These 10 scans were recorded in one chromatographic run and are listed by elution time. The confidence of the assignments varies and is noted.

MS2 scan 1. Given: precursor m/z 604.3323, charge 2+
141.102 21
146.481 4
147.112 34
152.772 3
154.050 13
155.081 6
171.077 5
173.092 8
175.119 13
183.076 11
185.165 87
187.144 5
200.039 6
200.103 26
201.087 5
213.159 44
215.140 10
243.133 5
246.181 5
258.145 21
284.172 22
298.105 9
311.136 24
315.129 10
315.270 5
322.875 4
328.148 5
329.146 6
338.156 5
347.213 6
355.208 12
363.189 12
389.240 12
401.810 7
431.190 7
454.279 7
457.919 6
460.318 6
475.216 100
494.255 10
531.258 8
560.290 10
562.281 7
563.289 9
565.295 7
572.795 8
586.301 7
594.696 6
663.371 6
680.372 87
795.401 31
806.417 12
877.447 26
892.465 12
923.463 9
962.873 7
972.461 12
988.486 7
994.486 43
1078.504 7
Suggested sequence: VIAQDPEVAHK via the M+1 peak (90%)
Assignments:
141.102 21 unassigned
146.481 4 unassigned
147.112 34 y1
152.772 3 unassigned
154.050 13 unassigned
155.081 6 unassigned
171.077 5 unassigned
173.092 8 unassigned
175.119 13 unassigned
183.076 11 unassigned
185.165 87 a2
187.144 5 unassigned
200.039 6 unassigned
200.103 26 int. AQ
201.087 5 unassigned
213.159 44 b2
215.140 10 unassigned
243.133 5 unassigned
246.181 5 unassigned
258.145 21 unassigned
284.172 22 y2
298.105 9 unassigned
311.136 24 unassigned
315.129 10 int. AQD
315.270 5 unassigned
322.875 4 unassigned
328.148 5 unassigned
329.146 6 unassigned
338.156 5 unassigned
347.213 6 unassigned
355.208 12 y3
363.189 12 unassigned
389.240 12 unassigned
401.810 7 unassigned
431.190 7 unassigned
454.279 7 y4
457.919 6 unassigned
460.318 6 unassigned
475.216 100 unassigned
494.255 10 unassigned
531.258 8 unassigned
560.290 10 unassigned
562.281 7 unassigned
563.289 9 unassigned
565.295 7 unassigned
572.795 8 unassigned
586.301 7 unassigned
594.696 6 unassigned
663.371 6 unassigned
680.372 87 y6
795.401 31 y7
806.417 12 unassigned
877.447 26 unassigned
892.465 12 unassigned
923.463 9 y8
962.873 7 unassigned
972.461 12 unassigned
988.486 7 unassigned
994.486 43 y9
1078.504 7 unassigned

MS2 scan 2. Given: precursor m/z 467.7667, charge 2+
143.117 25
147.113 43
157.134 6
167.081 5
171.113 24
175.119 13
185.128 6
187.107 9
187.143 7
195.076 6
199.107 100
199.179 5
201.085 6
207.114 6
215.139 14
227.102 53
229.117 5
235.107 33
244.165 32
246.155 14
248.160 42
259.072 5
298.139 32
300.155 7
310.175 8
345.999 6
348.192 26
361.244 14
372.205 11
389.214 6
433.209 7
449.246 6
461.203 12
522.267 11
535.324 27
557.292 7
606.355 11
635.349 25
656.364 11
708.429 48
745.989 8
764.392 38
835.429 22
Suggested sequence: EPAYILTK (95%)
Assignments:
143.117 25 unassigned
147.113 43 y1
157.134 6 unassigned
167.081 5 unassigned
171.113 24 unassigned
175.119 13 unassigned
185.128 6 unassigned
187.107 9 unassigned
187.143 7 int. LT-CO
195.076 6 unassigned
199.107 100 a2
199.179 5 unassigned
201.085 6 unassigned
207.114 6 int. AY-CO
215.139 14 int. LT
227.102 53 b2
229.117 5 unassigned
235.107 33 int. AY
244.165 32 unassigned
246.155 14 unassigned
248.160 42 y2
259.072 5 unassigned
298.139 32 b3
300.155 7 unassigned
310.175 8 unassigned
345.999 6 unassigned
348.192 26 int. AYI
361.244 14 y3
372.205 11 unassigned
389.214 6 unassigned
433.209 7 a4
449.246 6 unassigned
461.203 12 b4
522.267 11 unassigned
535.324 27 unassigned
557.292 7 unassigned
606.355 11 unassigned
635.349 25 unassigned
656.364 11 unassigned
708.429 48 y6
745.989 8 unassigned
764.392 38 unassigned
835.429 22 unassigned

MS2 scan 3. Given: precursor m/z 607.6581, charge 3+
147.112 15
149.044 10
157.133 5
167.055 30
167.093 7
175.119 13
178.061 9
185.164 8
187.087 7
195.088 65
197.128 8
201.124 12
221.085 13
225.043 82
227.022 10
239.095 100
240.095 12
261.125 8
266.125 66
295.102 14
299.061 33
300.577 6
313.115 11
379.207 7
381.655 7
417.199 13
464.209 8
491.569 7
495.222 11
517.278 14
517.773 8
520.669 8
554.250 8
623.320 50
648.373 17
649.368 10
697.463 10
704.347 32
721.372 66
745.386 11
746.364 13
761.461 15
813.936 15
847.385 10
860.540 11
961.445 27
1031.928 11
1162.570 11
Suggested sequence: GHALPVPDFSPEEIRR via the M+1 peak (80%)
Assignments:
147.112 15 unassigned
149.044 10 unassigned
157.133 5 unassigned
167.055 30 unassigned
167.093 7 a2
175.119 13 y1
178.061 9 unassigned
185.164 8 unassigned
187.087 7 unassigned
195.088 65 b2
197.128 8 unassigned
201.124 12 unassigned
221.085 13 unassigned
225.043 82 unassigned
227.022 10 unassigned
239.095 100 unassigned
240.095 12 unassigned
261.125 8 unassigned
266.125 66 b3
295.102 14 unassigned
299.061 33 unassigned
300.577 6 unassigned
313.115 11 unassigned
379.207 7 b4
381.655 7 unassigned
417.199 13 unassigned
464.209 8 unassigned
491.569 7 unassigned
495.222 11 unassigned
517.278 14 y8²⁺
517.773 8 unassigned
520.669 8 unassigned
554.250 8 unassigned
623.320 50 y10²⁺
648.373 17 unassigned
649.368 10 unassigned
697.463 10 unassigned
704.347 32 unassigned
721.372 66 y12²⁺
745.386 11 unassigned
746.364 13 unassigned
761.461 15 unassigned
813.936 15 unassigned
847.385 10 unassigned
860.540 11 unassigned
961.445 27 unassigned
1031.928 11 unassigned
1162.570 11 unassigned

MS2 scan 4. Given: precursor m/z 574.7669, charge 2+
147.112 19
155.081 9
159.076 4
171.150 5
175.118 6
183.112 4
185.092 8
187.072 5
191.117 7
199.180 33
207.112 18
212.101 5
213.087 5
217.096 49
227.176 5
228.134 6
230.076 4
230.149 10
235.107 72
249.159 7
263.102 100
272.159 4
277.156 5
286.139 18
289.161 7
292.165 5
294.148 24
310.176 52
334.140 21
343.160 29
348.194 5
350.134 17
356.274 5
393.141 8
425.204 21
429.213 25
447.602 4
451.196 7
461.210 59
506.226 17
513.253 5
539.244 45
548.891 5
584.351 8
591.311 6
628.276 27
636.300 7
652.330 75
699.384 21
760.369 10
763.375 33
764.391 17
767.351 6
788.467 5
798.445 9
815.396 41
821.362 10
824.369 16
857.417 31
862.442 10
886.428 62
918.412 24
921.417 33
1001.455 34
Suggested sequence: FDAYLNDYK (99%)
Assignments:
147.112 19 y1
155.081 9 unassigned
159.076 4 int. DA-CO
171.150 5 unassigned
175.118 6 unassigned
183.112 4 unassigned
185.092 8 unassigned
187.072 5 int. DA
191.117 7 unassigned
199.180 33 unassigned
207.112 18 unassigned
212.101 5 unassigned
213.087 5 unassigned
217.096 49 unassigned
227.176 5 unassigned
228.134 6 int. LN
230.076 4 int. ND
230.149 10 unassigned
235.107 72 a2
249.159 7 int. YL-CO
263.102 100 b2
272.159 4 unassigned
277.156 5 int. YL
286.139 18 unassigned
289.161 7 unassigned
292.165 5 y2-H2O
294.148 24 unassigned
310.176 52 y2
334.140 21 b3
343.160 29 int. LND
348.194 5 int. AYL
350.134 17 int. DAY
356.274 5 unassigned
393.141 8 int. NDY
425.204 21 y3
429.213 25 unassigned
447.602 4 unassigned
451.196 7 unassigned
461.210 59 unassigned
506.226 17 int. YLND
513.253 5 unassigned
539.244 45 y4
548.891 5 unassigned
584.351 8 unassigned
591.311 6 unassigned
628.276 27 unassigned
636.300 7 unassigned
652.330 75 y5
699.384 21 unassigned
760.369 10 unassigned
763.375 33 unassigned
764.391 17 unassigned
767.351 6 unassigned
788.467 5 unassigned
798.445 9 unassigned
815.396 41 y6
821.362 10 unassigned
824.369 16 unassigned
857.417 31 unassigned
862.442 10 unassigned
886.428 62 y7
918.412 24 unassigned
921.417 33 unassigned
1001.455 34 y8

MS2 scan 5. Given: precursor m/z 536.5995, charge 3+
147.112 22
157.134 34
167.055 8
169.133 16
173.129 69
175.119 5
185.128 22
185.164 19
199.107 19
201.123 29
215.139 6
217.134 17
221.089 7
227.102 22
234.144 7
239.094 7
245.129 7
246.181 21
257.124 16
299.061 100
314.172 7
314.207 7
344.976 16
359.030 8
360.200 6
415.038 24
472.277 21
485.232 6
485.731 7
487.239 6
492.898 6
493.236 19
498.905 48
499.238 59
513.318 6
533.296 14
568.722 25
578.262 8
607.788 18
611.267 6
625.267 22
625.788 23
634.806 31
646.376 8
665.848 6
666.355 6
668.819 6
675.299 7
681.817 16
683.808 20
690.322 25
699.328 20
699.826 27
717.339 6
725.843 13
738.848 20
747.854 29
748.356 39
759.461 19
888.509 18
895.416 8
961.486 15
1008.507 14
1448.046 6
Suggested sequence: LPELGEGVTEGELVK + a calcium ion in place of two protons (+37.947 Da) (site open) (90%)
Assignments:
147.112 22 y1
157.134 34 unassigned
167.055 8 unassigned
169.133 16 unassigned
173.129 69 unassigned
175.119 5 unassigned
185.128 22 unassigned
185.164 19 unassigned
199.107 19 unassigned
201.123 29 unassigned
215.139 6 unassigned
217.134 17 unassigned
221.089 7 unassigned
227.102 22 unassigned
234.144 7 unassigned
239.094 7 unassigned
245.129 7 unassigned
246.181 21 y2
257.124 16 unassigned
299.061 100 unassigned
314.172 7 unassigned
314.207 7 unassigned
344.976 16 unassigned
359.030 8 unassigned
360.200 6 unassigned
415.038 24 unassigned
472.277 21 unassigned
485.232 6 y9²⁺
485.731 7 y9²⁺ 13C
487.239 6 unassigned
492.898 6 unassigned
493.236 19 unassigned
498.905 48 y14³⁺
499.238 59 y14³⁺ 13C
513.318 6 unassigned
533.296 14 unassigned
568.722 25 unassigned
578.262 8 y11²⁺
607.788 18 unassigned
611.267 6 unassigned
625.267 22 unassigned
625.788 23 unassigned
634.806 31 y12²⁺
646.376 8 unassigned
665.848 6 unassigned
666.355 6 unassigned
668.819 6 unassigned
675.299 7 unassigned
681.817 16 unassigned
683.808 20 unassigned
690.322 25 y13-H2O²⁺
699.328 20 y13²⁺
699.826 27 y13²⁺ 13C
717.339 6 unassigned
725.843 13 unassigned
738.848 20 y14-H2O²⁺
747.854 29 y14²⁺
748.356 39 y14²⁺ 13C
759.461 19 unassigned
888.509 18 unassigned
895.416 8 y8-NH3
961.486 15 unassigned
1008.507 14 unassigned
1448.046 6 unassigned

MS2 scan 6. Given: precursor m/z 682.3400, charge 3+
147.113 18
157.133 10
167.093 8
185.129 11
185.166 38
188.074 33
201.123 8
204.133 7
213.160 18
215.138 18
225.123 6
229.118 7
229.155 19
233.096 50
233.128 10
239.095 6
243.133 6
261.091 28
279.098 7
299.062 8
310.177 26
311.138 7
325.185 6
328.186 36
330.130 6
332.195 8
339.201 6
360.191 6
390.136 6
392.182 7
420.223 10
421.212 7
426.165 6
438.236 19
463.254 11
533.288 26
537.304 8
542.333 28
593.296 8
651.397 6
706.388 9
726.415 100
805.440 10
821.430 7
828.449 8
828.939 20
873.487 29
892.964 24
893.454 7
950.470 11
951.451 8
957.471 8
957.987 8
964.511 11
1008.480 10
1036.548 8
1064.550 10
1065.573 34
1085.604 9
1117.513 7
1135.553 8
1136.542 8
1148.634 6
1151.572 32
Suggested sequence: MEELEAH[+57.0215]AIENAIVQYK (60%); or MEELE[+57.0215]AHAIENAIVQYK (10%)
Localization is not certain.
Assignments (top candidate):
147.113 18 y1
157.133 10 unassigned
167.093 8 unassigned
185.129 11 unassigned
185.166 38 unassigned
188.074 33 unassigned
201.123 8 unassigned
204.133 7 unassigned
213.160 18 unassigned
215.138 18 unassigned
225.123 6 unassigned
229.118 7 unassigned
229.155 19 unassigned
233.096 50 a2
233.128 10 unassigned
239.095 6 unassigned
243.133 6 unassigned
261.091 28 b2
279.098 7 unassigned
299.062 8 unassigned
310.177 26 y2
311.138 7 unassigned
325.185 6 unassigned
328.186 36 unassigned
330.130 6 unassigned
332.195 8 unassigned
339.201 6 unassigned
360.191 6 unassigned
390.136 6 b3
392.182 7 unassigned
420.223 10 y3-H2O
421.212 7 y3-NH3
426.165 6 unassigned
438.236 19 y3
463.254 11 unassigned
533.288 26 unassigned
537.304 8 y4
542.333 28 unassigned
593.296 8 unassigned
651.397 6 unassigned
706.388 9 unassigned
726.415 100 unassigned
805.440 10 unassigned
821.430 7 unassigned
828.449 8 y14²⁺
828.939 20 unassigned
873.487 29 unassigned
892.964 24 y15²⁺
893.454 7 unassigned
950.470 11 unassigned
951.451 8 unassigned
957.471 8 unassigned
957.987 8 unassigned
964.511 11 y8
1008.480 10 unassigned
1036.548 8 unassigned
1064.550 10 unassigned
1065.573 34 unassigned
1085.604 9 unassigned
1117.513 7 unassigned
1135.553 8 unassigned
1136.542 8 unassigned
1148.634 6 y10
1151.572 32 unassigned

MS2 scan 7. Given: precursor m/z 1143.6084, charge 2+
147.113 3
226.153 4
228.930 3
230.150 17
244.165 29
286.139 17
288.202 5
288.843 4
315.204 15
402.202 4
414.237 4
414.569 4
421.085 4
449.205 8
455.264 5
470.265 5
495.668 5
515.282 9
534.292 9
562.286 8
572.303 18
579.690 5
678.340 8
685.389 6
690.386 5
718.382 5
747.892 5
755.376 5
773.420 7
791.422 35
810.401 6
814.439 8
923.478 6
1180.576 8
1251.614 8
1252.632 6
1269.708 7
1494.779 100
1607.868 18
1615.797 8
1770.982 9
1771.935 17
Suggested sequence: TKDGIYLPEGGVIQEIGAEAPK via the M+1 peak (99%)
Assignments:
147.113 3 y1
226.153 4 y2-H2O
228.930 3 unassigned
230.150 17 b2
244.165 29 y2
286.139 17 int. DGI
288.202 5 unassigned
288.843 4 unassigned
315.204 15 y3
402.202 4 b4
414.237 4 int. KDGI
414.569 4 unassigned
421.085 4 unassigned
449.205 8 int. DGIY
455.264 5 unassigned
470.265 5 unassigned
495.668 5 unassigned
515.282 9 b5
534.292 9 unassigned
562.286 8 unassigned
572.303 18 y6
579.690 5 unassigned
678.340 8 b6
685.389 6 y7
690.386 5 unassigned
718.382 5 unassigned
747.892 5 y15²⁺
755.376 5 unassigned
773.420 7 b7-H2O
791.422 35 b7
810.401 6 unassigned
814.439 8 y8
923.478 6 unassigned
1180.576 8 unassigned
1251.614 8 unassigned
1252.632 6 unassigned
1269.708 7 unassigned
1494.779 100 y15
1607.868 18 y16
1615.797 8 unassigned
1770.982 9 unassigned
1771.935 17 unassigned

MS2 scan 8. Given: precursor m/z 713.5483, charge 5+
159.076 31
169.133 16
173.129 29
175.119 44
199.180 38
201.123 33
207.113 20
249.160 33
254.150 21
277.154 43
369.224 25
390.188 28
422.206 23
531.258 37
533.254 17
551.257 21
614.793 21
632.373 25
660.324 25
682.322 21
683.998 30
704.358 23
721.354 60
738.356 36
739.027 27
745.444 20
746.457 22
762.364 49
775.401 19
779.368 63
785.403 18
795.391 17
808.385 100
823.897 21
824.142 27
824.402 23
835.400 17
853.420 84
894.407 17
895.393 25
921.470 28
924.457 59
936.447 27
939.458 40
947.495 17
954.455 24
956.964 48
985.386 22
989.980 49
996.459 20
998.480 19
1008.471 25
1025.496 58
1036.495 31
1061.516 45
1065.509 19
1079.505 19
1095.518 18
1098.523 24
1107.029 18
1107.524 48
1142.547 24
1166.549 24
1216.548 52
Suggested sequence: ASLDGQHSIEGALAYATGDHSGLHIHATYLWDR via the M+1 peak (90%)
Assignments:
159.076 31 b2
169.133 16 unassigned
173.129 29 unassigned
175.119 44 y1
199.180 38 unassigned
201.123 33 unassigned
207.113 20 unassigned
249.160 33 unassigned
254.150 21 b3-H2O
277.154 43 unassigned
369.224 25 unassigned
390.188 28 unassigned
422.206 23 unassigned
531.258 37 y8²⁺
533.254 17 unassigned
551.257 21 unassigned
614.793 21 unassigned
632.373 25 unassigned
660.324 25 y17³⁺
682.322 21 unassigned
683.998 30 y18³⁺
704.358 23 y11-NH3²⁺
721.354 60 unassigned
738.356 36 y19³⁺
739.027 27 unassigned
745.444 20 unassigned
746.457 22 unassigned
762.364 49 unassigned
775.401 19 unassigned
779.368 63 unassigned
785.403 18 unassigned
795.391 17 unassigned
808.385 100 unassigned
823.897 21 unassigned
824.142 27 unassigned
824.402 23 unassigned
835.400 17 unassigned
853.420 84 y6
894.407 17 unassigned
895.393 25 unassigned
921.470 28 unassigned
924.457 59 y7
936.447 27 unassigned
939.458 40 y16²⁺
947.495 17 unassigned
954.455 24 unassigned
956.964 48 unassigned
985.386 22 unassigned
989.980 49 y17²⁺
996.459 20 unassigned
998.480 19 unassigned
1008.471 25 unassigned
1025.496 58 y18²⁺
1036.495 31 unassigned
1061.516 45 y8
1065.509 19 unassigned
1079.505 19 unassigned
1095.518 18 unassigned
1098.523 24 y19-NH3²⁺
1107.029 18 y19²⁺
1107.524 48 y19²⁺ 13C
1142.547 24 y20²⁺
1166.549 24 b12
1216.548 52 unassigned

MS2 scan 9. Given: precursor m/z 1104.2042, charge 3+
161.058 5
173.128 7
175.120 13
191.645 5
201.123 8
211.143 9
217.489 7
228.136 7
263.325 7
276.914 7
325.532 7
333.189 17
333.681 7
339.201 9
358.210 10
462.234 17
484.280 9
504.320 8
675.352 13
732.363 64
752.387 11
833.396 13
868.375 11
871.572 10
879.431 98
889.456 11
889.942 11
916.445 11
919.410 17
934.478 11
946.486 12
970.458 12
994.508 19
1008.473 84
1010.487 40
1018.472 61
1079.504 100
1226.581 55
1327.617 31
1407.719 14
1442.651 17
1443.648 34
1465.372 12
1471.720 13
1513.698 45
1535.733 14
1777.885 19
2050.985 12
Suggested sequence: KIYVGNLSYSLDDQSLADTFAEFGNVESAR via the M+1 peak (90%)
Assignments:
161.058 5 unassigned
173.128 7 int. LS-CO
175.120 13 y1
191.645 5 unassigned
201.123 8 int. LS
211.143 9 unassigned
217.489 7 unassigned
228.136 7 int. NL
263.325 7 unassigned
276.914 7 unassigned
325.532 7 unassigned
333.189 17 y3
333.681 7 unassigned
339.201 9 unassigned
358.210 10 unassigned
462.234 17 y4
484.280 9 unassigned
504.320 8 b4
675.352 13 y6
732.363 64 y7
752.387 11 unassigned
833.396 13 unassigned
868.375 11 unassigned
871.572 10 unassigned
879.431 98 y8
889.456 11 unassigned
889.942 11 b16-H2O²⁺
916.445 11 unassigned
919.410 17 unassigned
934.478 11 b17²⁺
946.486 12 unassigned
970.458 12 unassigned
994.508 19 unassigned
1008.473 84 y9
1010.487 40 unassigned
1018.472 61 unassigned
1079.504 100 y10
1226.581 55 y11
1327.617 31 y12
1407.719 14 unassigned
1442.651 17 y13
1443.648 34 y13 13C
1465.372 12 unassigned
1471.720 13 unassigned
1513.698 45 y14
1535.733 14 unassigned
1777.885 19 unassigned
2050.985 12 unassigned

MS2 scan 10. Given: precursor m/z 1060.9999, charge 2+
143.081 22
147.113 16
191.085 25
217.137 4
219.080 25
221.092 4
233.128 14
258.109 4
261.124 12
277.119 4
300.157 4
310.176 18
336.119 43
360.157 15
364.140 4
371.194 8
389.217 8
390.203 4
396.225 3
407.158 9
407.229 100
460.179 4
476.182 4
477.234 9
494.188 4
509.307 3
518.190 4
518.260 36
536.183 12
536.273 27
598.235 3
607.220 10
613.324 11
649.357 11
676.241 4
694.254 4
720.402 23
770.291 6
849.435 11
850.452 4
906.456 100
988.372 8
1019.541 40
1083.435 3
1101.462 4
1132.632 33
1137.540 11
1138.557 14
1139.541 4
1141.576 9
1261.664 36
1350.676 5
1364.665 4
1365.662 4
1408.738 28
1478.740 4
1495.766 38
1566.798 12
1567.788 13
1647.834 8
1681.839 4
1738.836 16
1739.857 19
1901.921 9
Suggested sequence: SMYGDASFELIGEAIEPYK via the M+1 peak (99%)
Assignments:
143.081 22 unassigned
147.113 16 y1
191.085 25 a2
217.137 4 unassigned
219.080 25 b2
221.092 4 int. YG
233.128 14 int. PY-CO
258.109 4 int. GEA
261.124 12 int. PY
277.119 4 int. FE
300.157 4 int. IGE
310.176 18 y2
336.119 43 int. YGD
360.157 15 unassigned
364.140 4 unassigned
371.194 8 int. IGEA
389.217 8 y3-H2O
390.203 4 y3-NH3
396.225 3 unassigned
407.158 9 int. YGDA
407.229 100 y3
460.179 4 unassigned
476.182 4 unassigned
477.234 9 int. SFEL
494.188 4 unassigned
509.307 3 unassigned
518.190 4 unassigned
518.260 36 y4-H2O
536.183 12 b5-H2O
536.273 27 y4
598.235 3 unassigned
607.220 10 b6-H2O
613.324 11 unassigned
649.357 11 y5
676.241 4 unassigned
694.254 4 b7-H2O
720.402 23 unassigned
770.291 6 unassigned
849.435 11 y7
850.452 4 unassigned
906.456 100 y8
988.372 8 b9
1019.541 40 y9
1083.435 3 b10-H2O
1101.462 4 b10
1132.632 33 y10
1137.540 11 unassigned
1138.557 14 unassigned
1139.541 4 unassigned
1141.576 9 unassigned
1261.664 36 y11
1350.676 5 unassigned
1364.665 4 unassigned
1365.662 4 unassigned
1408.738 28 y12
1478.740 4 y13-NH3
1495.766 38 y13
1566.798 12 y14
1567.788 13 unassigned
1647.834 8 unassigned
1681.839 4 y15
1738.836 16 y16
1739.857 19 unassigned
1901.921 9 y17

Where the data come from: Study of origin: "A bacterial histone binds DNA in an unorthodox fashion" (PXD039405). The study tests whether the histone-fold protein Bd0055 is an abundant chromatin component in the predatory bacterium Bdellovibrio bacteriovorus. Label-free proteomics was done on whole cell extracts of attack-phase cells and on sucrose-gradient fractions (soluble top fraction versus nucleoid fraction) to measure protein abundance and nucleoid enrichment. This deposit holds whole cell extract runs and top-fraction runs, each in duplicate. Recorded for this sample: organism: Bdellovibrio bacteriovorus; material: cells; extract: whole cell extract; method: Q Exactive, HCD, 120 min gradient. Proteolysis was carried out with trypsin. How were the ions fragmented? By HCD.